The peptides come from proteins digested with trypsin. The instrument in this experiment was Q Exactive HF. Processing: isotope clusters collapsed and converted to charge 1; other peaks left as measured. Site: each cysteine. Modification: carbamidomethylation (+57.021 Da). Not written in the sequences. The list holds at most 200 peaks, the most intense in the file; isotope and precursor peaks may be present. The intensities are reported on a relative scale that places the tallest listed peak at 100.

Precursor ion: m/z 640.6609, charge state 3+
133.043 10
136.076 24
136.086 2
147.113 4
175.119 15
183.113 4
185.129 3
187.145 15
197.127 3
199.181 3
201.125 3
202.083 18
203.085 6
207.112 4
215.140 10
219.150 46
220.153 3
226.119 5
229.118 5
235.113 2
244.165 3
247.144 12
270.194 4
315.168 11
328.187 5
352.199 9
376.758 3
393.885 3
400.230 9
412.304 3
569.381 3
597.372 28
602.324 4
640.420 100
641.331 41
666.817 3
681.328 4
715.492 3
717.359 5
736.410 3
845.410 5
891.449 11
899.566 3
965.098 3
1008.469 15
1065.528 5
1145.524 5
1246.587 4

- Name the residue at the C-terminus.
  R, arginine.

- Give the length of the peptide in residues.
  Number of residues: 16.

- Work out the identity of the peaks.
  y1 = 175.119, y3 = 400.230, y5 = 602.324, y6 = 717.359, y7 = 845.410, y8 = 1008.469, y9 = 1145.524, y10 = 1246.587, b2 = 247.144, a2 = 219.150, internal-LT-CO = 187.145, internal-LT-H2O = 197.127, internal-SN = 202.083, internal-LT = 215.140, internal-PQ = 226.119, internal-SNL = 315.168, internal-LTH = 352.199, immonium Y = 136.076, internal-SN 13C = 203.085, a2 13C = 220.153

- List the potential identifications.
  VFSNLLTHYQDTTPQR, 99%

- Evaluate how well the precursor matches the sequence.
  The theoretical m/z is 640.6585, which gives an error of +3.7 ppm.